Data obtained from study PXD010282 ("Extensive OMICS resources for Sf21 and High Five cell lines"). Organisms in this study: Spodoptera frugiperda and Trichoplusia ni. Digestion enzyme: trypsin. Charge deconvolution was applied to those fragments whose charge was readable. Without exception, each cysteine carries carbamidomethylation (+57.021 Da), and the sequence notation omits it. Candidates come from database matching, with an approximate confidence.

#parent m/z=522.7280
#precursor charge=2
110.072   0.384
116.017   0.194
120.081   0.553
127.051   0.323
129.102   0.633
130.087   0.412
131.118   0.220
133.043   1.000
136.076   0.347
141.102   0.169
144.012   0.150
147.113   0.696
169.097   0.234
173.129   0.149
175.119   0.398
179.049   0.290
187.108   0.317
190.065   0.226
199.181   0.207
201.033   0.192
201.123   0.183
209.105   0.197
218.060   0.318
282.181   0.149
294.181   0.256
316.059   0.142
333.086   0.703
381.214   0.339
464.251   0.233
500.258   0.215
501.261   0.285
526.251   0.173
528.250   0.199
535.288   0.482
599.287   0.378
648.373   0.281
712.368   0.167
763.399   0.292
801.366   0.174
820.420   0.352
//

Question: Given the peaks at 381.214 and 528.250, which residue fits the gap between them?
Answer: It works out to 147.036, which fits methionine (M) with oxidation (residue mass 147.035).

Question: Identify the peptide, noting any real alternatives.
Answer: {"CGDLAM(ox)SFK": "99%"}

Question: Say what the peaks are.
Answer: 120.081 [imm F], 129.102 [y_1-H2O], 130.087 [y_1-NH3], 133.043 [a_1], 147.113 [y_1], 190.065 [a_2], 218.060 [b_2], 294.181 [y_2], 333.086 [b_3], 381.214 [y_3], 464.251 [y_4-CH4SO], 528.250 [y_4], 535.288 [y_5-CH4SO], 599.287 [y_5], 648.373 [y_6-CH4SO], 712.368 [y_6], 763.399 [y_7-CH4SO], 820.420 [y_8-CH4SO]

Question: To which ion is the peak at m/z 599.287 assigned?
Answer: The ion at m/z 599.287 is y_5, corresponding to the last 5 residues (AMSFK), charge 1+.